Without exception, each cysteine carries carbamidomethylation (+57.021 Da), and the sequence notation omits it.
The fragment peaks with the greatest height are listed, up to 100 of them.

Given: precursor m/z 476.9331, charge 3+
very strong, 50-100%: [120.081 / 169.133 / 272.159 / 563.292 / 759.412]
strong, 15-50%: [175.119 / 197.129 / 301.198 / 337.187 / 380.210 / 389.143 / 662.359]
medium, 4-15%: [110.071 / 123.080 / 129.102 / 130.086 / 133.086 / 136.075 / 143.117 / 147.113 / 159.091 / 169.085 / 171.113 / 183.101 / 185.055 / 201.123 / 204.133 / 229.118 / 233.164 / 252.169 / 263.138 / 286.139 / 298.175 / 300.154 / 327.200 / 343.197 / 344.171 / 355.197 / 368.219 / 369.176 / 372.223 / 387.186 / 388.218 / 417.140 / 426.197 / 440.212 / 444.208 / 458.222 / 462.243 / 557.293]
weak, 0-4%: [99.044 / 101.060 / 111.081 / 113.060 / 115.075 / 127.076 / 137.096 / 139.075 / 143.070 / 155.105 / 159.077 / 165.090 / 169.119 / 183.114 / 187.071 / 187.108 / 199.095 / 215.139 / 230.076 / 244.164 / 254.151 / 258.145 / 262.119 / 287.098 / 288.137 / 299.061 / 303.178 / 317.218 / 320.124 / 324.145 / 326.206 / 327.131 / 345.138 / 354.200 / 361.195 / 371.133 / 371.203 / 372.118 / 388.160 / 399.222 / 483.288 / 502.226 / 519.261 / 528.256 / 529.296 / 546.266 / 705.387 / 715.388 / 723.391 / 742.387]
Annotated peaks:
175.119 y1
361.195 y2
462.243 y3
563.292 y4
662.359 y5
759.412 y6
380.210 y6(2+)
229.118 b2
300.154 b3
399.222 b4
557.293 b6
344.171 y2-17
546.266 y4-17
742.387 y6-17
371.203 y6-18(2+)
201.123 a2
272.159 a3
529.296 a6
143.117 int(AV-28)
159.077 int(TG)
169.133 int(PV-28)
171.113 int(AV)
187.071 int(DA)
197.129 int(PV)
258.145 int(VTG)
286.139 int(DAV)
298.175 int(PVT)
387.186 int(DAVT)
159.091 imm(W)
Hits:
1) IDAVTGIPVTTWR [0.99]
Modifications: none
Elemental formula: C65H105N17O19
Calculated mass: 1427.7773 Da
Matched intensity: 55%
Protein: Fermitin family homolog 1 (Fermt1, P59113)
Residues: 593-605
Organism: Mus musculus
Precursor neutral mass: 1427.777 Da

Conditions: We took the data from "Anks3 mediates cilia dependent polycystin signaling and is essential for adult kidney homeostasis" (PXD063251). The origin of the sample is Mus musculus. Sample conditions: strain: Pkd1 flox/flox; Pax8rtTA; TetOCre; material: primary kidney cell culture; extract: anti-Anks3 immunoprecipitate, 75 kDa gel band. Protease: trypsin. Measurements were performed with Q Exactive Plus as the instrument.